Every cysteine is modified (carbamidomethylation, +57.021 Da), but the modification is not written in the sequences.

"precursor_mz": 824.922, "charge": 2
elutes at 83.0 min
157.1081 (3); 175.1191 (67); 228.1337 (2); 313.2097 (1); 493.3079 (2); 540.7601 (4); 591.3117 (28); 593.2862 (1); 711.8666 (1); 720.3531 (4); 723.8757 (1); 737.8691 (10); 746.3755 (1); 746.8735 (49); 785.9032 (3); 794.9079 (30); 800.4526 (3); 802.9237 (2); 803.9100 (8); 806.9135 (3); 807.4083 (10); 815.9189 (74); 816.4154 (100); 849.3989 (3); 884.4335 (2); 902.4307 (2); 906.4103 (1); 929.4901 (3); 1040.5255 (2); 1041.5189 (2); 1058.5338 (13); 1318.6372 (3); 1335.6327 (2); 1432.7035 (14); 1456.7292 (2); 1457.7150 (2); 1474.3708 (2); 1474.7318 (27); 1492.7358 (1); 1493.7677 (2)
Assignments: 157.1081 [y1-H2O], 175.1191 [y1], 228.1337 [b2], 313.2097 [y2-H2O], 591.3117 [b5], 720.3531 [b6], 737.8691 [b14(2+)], 800.4526 [y8], 815.9189 [p-H2O(2+)], 816.4154 [p-NH3(2+)], 849.3989 [b7], 929.4901 [y9], 1040.5255 [y10-H2O], 1041.5189 [y10-NH3], 1058.5338 [y10], 1318.6372 [b13], 1456.7292 [b14-H2O], 1457.7150 [b14-NH3], 1474.7318 [b14]
Ranking:
1. INLLDEEVGAGGQRR + a sodium ion in place of a proton (+21.982 Da) (site open) (0.40)
Neutral mass: 1647.829 Da

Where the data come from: Sample origin: Arabidopsis thaliana. Conditions of this sample: extract: in-gel trypsin digest. The proteins underwent trypsin digestion. Source instrument: Q Exactive.